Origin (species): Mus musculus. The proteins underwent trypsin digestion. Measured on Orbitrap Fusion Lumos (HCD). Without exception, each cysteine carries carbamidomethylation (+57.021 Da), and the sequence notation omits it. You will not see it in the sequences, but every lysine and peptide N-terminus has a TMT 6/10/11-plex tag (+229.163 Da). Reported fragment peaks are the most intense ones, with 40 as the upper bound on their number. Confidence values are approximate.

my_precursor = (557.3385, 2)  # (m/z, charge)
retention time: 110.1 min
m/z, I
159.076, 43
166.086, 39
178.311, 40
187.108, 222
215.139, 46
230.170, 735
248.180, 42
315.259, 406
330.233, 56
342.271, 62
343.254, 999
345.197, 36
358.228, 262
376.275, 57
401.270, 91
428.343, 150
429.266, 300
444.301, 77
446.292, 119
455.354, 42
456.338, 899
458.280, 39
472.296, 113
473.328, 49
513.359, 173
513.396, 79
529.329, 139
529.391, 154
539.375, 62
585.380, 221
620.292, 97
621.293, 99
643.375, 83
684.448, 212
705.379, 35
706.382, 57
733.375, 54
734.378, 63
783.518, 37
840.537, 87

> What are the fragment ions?
187.108 y2, 230.170 cleaved tag, 315.259 a1, 343.254 b1, 444.301 a2, 472.296 b2, 585.380 b3, 684.448 b4, 783.518 b5, 840.537 b6

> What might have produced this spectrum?
LELVVGSPA (prob. 99%)

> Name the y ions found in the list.
y2.

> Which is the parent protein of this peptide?
Tubulin-folding cofactor B (Tbcb, Q9D1E6), residues 41 to 49.

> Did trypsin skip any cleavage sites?
No missed cleavages.

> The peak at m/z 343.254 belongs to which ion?
What appears at m/z 343.254 is b1, namely the first residue (L), charge 1+.